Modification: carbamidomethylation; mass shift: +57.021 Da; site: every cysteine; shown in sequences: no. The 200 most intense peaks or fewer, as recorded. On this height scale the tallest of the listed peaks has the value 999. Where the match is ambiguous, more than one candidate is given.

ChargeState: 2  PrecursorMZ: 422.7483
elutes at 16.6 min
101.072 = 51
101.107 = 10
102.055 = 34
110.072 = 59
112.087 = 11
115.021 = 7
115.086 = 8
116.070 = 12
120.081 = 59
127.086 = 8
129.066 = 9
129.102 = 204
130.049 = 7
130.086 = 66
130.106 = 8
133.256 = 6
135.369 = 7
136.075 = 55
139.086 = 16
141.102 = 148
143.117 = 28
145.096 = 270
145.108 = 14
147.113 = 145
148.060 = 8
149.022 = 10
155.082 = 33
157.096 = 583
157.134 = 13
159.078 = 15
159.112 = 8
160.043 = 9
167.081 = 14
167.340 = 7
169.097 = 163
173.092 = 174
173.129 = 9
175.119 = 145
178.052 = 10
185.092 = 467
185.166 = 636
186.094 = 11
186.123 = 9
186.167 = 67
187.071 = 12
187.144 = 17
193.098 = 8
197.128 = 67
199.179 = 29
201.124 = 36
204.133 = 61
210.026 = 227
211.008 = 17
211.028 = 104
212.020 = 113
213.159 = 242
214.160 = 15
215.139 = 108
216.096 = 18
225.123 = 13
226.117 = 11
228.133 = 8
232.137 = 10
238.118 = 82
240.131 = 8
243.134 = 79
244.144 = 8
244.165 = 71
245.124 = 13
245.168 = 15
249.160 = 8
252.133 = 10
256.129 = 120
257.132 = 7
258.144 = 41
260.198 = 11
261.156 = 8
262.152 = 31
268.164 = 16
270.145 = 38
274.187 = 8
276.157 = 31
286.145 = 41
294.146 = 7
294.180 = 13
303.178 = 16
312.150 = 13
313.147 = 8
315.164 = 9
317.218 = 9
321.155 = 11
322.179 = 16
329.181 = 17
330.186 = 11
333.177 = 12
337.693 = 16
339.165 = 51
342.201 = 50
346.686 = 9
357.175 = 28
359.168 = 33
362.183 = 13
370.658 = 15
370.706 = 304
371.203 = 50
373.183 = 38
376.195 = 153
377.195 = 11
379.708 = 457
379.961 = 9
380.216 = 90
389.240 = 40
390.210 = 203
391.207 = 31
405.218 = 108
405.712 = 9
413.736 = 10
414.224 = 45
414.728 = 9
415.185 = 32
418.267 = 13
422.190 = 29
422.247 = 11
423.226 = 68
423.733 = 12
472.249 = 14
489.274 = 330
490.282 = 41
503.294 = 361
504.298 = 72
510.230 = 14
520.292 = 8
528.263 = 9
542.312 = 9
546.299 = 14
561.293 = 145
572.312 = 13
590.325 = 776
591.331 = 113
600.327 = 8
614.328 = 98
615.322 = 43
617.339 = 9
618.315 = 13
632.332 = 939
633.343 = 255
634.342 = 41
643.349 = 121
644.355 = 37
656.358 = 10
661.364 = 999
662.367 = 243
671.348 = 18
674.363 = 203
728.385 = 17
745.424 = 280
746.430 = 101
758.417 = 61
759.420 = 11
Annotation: 175.119 = y1; 303.178 = y2; 390.210 = y3; 503.294 = y4; 632.332 = y5; 745.424 = y6; 213.159 = b2; 342.201 = b3; 542.312 = b5; 373.183 = y3-NH3; 614.328 = y5-H2O; 728.385 = y6-NH3; 185.166 = a2; 413.736 = precursor-H2O++; 329.181 = internal ISQ; 101.072 = imm Q; 102.055 = imm E; 112.087 = imm R-NH3; 186.167 = a2 iso1; 214.160 = b2 iso1; 504.298 = y4 iso1; 746.430 = y6 iso1
Possible peptides: {"VLEISQR": "99%"}
Formula: C36H65N11O12
Error: +0.7 ppm
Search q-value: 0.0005
Protein: Leucine dehydrogenase (yqiT, P54531)
Taxon: Bacillus subtilis
Precursor neutral mass: 843.482 Da
Order not shown by the fragments: none

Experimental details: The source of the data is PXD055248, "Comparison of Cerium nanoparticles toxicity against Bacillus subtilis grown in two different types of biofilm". Organism(s): Bacillus subtilis. The sample: strain: NCIB3610. The peptides come from proteins digested with trypsin. What were the spectra measured on? Q Exactive.